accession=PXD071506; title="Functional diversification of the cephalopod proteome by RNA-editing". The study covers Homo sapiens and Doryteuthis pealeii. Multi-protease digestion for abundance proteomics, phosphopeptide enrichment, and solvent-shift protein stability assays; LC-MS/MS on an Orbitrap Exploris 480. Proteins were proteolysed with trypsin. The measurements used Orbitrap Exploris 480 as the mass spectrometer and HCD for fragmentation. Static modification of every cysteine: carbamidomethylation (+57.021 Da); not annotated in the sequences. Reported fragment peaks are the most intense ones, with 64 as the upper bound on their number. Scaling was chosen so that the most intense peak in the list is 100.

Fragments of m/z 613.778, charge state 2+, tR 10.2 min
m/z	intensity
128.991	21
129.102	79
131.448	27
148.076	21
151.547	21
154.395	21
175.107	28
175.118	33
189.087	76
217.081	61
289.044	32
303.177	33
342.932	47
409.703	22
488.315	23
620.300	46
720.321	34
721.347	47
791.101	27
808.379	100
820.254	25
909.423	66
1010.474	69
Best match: SETTSTTSEQR, probability 99%
Chemical formula: C46H79N15O24; Matched intensity: 55%; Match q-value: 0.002; Measured neutral mass: 1225.541 Da; Order not shown by the fragments: S1-E2, T7-E9
Fragment assignments:
- y1, 175.118
- a2, 189.087
- b2, 217.081
- y2, 303.177
- y5, 620.300
- y6, 721.347
- y7, 808.379
- y8, 909.423
- y9, 1010.474